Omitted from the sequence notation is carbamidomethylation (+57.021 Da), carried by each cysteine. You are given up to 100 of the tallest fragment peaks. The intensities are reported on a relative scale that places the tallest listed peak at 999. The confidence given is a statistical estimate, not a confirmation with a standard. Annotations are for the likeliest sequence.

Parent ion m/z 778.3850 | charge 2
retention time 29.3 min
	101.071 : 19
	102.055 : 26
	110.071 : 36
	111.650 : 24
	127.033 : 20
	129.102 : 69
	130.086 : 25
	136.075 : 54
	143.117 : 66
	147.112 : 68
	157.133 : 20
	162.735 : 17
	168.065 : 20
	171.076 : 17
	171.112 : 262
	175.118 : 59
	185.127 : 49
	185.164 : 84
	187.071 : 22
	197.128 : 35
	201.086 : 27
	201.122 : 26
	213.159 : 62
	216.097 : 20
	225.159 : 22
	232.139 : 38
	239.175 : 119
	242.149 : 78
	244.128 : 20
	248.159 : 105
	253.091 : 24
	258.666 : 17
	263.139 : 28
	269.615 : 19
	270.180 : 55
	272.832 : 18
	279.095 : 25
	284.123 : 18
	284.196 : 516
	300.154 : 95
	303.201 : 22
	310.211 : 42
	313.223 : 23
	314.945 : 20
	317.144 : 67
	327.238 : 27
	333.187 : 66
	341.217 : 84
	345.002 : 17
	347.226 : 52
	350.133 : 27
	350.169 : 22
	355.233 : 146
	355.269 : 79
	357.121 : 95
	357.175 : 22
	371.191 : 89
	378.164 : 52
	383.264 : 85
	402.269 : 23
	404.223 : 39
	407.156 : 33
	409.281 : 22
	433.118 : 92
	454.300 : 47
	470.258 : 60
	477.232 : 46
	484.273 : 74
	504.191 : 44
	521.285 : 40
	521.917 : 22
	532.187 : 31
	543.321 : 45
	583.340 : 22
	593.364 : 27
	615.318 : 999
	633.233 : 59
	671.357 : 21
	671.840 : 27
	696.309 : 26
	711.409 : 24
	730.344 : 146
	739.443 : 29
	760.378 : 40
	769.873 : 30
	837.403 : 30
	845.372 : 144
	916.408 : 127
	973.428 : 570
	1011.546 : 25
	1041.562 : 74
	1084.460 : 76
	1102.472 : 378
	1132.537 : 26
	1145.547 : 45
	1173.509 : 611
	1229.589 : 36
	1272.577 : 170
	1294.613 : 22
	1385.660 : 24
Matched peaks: {"175.118": "y1+ +R", "232.139": "y2+ +G", "333.187": "y3+ +T", "404.223": "y4+ +A", "615.318": "y6+ +PN", "730.344": "y7+ +D", "845.372": "y8+ +D", "916.408": "y9+ +A", "973.428": "y10+ +G", "1102.472": "y11+ +E", "1173.509": "y12+ +A", "1272.577": "y13+ +V", "1385.660": "y14+ +I", "171.112": "b2+ +VA", "284.196": "b3+ +I", "383.264": "b4+ +V", "454.300": "b5+ +A", "583.340": "b6+ +E", "1084.460": "y11-H2O+", "143.117": "a2+", "355.269": "a4+", "769.873": "prec-NH3++", "157.133": "int. AI-CO", "185.127": "int. AI", "185.164": "int. IV-CO", "187.071": "int. EG", "201.086": "int. AE", "213.159": "int. IV", "300.154": "int. VAE", "355.233": "int. AIVA", "357.175": "int. VAEG", "102.055": "imm E"}
Ranked matches:
* VAIVAEGADDPNATGR - good
Elemental formula: C64H106N20O25; Monoisotopic mass: 1554.7638 Da; Neutral mass: 1554.755 Da; Residues whose order the peaks leave open: V1-A2, P11-N12

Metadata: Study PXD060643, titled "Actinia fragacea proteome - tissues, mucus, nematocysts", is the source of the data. The biological source of the sample is Actinia fragacea. Experimental condition: extract: SDT buffer protein extract, trypsin digest. Digestion was done with trypsin. Instrument = Q Exactive HF.